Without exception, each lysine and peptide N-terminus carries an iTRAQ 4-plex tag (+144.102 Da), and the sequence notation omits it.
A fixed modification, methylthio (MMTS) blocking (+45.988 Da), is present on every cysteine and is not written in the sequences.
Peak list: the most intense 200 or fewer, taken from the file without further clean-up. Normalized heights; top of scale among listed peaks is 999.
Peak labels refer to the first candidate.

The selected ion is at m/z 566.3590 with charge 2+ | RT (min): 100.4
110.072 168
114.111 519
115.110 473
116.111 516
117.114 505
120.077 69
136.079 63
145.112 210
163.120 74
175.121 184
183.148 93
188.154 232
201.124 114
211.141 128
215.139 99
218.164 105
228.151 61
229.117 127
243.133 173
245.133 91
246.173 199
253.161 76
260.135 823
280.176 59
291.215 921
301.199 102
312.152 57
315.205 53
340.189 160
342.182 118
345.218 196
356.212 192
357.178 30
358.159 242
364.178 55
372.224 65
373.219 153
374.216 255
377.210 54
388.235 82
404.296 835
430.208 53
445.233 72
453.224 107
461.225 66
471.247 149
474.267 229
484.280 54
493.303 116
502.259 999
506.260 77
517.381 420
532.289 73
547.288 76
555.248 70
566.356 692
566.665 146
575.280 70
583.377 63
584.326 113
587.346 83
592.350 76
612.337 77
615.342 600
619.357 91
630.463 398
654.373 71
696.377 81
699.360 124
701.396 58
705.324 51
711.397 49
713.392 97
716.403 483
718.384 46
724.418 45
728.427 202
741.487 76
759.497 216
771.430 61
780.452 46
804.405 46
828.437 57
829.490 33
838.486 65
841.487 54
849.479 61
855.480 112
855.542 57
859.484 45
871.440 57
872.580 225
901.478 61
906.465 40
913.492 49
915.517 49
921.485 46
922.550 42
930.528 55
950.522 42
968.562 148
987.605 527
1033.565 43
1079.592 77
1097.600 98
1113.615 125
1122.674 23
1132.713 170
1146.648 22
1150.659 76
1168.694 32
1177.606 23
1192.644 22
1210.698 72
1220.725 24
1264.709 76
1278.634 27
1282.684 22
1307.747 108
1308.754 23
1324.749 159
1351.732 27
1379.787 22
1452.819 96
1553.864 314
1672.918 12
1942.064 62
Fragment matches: y1 +K = 291.215, y2 +L = 404.296, y3 +I = 517.381, y4 +L = 630.463, y5 +E = 759.497, y6 +L = 872.580, b1 +D = 260.135, b2 +L = 373.219, b3 +E = 502.259, b4 +L = 615.342, b5 +I = 728.427, y5-H2O = 741.487, a3 = 474.267, a4 = 587.346, reporter ion = 114.111, reporter ion = 115.110, reporter ion = 116.111, reporter ion = 117.114
Possible sequences:
#1 DLELILK - confident, 99%
Precursor error: -10.6 ppm | Matched intensity: 43% | Backbone bonds with an ion: 6 of 6 | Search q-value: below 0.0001 | Measured neutral mass: 1130.703 Da

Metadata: The sample derives from Acidithiobacillus ferrooxidans ATCC 53993. Recorded for this sample: strain: ATCC 53993; material: cells; itraq mix: control (114), adapted to 100 mM CdSO4 (115), 60 min shock in 75 mM CdSO4 (116). The digesting enzyme was trypsin. Data were collected on TripleTOF 5600.